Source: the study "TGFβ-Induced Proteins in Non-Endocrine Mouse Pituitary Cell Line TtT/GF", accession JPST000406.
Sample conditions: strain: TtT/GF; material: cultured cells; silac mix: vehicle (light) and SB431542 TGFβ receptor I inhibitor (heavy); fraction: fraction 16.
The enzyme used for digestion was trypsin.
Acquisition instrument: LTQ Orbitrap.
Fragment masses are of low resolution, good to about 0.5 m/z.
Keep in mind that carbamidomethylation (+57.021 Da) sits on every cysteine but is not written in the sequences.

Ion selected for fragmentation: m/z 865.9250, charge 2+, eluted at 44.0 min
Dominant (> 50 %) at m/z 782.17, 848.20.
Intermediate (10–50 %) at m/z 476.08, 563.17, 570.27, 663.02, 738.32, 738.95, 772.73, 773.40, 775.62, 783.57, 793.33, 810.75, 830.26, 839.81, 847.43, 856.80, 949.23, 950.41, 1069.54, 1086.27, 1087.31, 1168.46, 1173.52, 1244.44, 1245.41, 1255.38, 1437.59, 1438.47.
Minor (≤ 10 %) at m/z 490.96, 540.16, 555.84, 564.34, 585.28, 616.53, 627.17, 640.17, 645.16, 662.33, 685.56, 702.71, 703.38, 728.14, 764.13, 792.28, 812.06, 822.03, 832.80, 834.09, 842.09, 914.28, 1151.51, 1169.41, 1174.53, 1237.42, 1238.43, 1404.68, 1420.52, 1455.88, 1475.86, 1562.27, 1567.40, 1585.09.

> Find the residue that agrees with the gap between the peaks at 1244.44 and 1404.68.
The residue matching the gap of 160.24 is cysteine (C) with carbamidomethylation, residue mass 160.03.

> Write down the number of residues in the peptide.
It has 17 residues.

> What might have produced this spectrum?
APSACASHSSLVSSIEK
Estimated probability: 0.99

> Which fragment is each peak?
mz,ion
476.08,y_4
563.17,y_5
662.33,y_6
949.23,y_9
1086.27,y_10
1173.52,y_11
1244.44,y_12
1404.68,y_13
702.71,y_13++
738.32,y_14++
830.26,y_16++
645.16,b_7
782.17,b_8
1168.46,b_12
1255.38,b_13
772.73,y_15-H2O++
540.16,b_6-H2O
627.17,b_7-H2O
764.13,b_8-H2O
1237.42,b_13-H2O
1437.59,b_15-H2O
1069.54,b_11 or y_10-NH3
856.80,parent-H2O++
564.34,y_5 iso1
950.41,y_9 iso1
1087.31,y_10 iso1
1169.41,b_12 iso1
1174.53,y_11 iso1
1238.43,b_13-H2O iso1

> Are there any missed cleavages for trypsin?
None.

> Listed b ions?
b7, b8, b12 and b13.